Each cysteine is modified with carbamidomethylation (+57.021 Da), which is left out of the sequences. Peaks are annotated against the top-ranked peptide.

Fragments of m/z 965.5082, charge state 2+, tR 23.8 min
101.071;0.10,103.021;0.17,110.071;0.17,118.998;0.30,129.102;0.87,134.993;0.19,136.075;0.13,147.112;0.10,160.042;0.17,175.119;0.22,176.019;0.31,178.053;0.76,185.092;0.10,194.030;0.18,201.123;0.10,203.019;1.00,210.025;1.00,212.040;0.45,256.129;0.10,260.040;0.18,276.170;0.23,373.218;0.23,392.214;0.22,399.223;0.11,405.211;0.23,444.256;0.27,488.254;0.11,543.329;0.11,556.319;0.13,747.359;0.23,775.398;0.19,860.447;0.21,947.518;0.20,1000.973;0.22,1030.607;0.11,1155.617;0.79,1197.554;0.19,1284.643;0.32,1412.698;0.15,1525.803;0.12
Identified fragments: 175.119: y1 +R | 373.218: y3 +PT | 444.256: y4 +A | 543.329: y5 +V | 1155.617: y10 | 1525.803: y13 +LQE | 276.170: b2 +FK | 405.211: b3 +E | 775.398: b6 +LQE | 101.071: imm. Q
Putative peptide: FKELQEPECIIVAPTR
ID confidence: very strong
Modifications: only the fixed ones
Cleavages seen: 7 of 15
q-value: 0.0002
Protein: ATP-dependent RNA helicase DDX4 (Ddx4, Q61496)
Protein's organism: Mus musculus
Measured neutral mass: 1929.002 Da
Stretches of unproven order: F1-K2, L4-E6, P7-I11, P14-T15

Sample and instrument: The specimen is from Mus musculus. Cleavage enzyme: trypsin. Spectra were acquired by HCD fragmentation; the instrument was Q Exactive HF.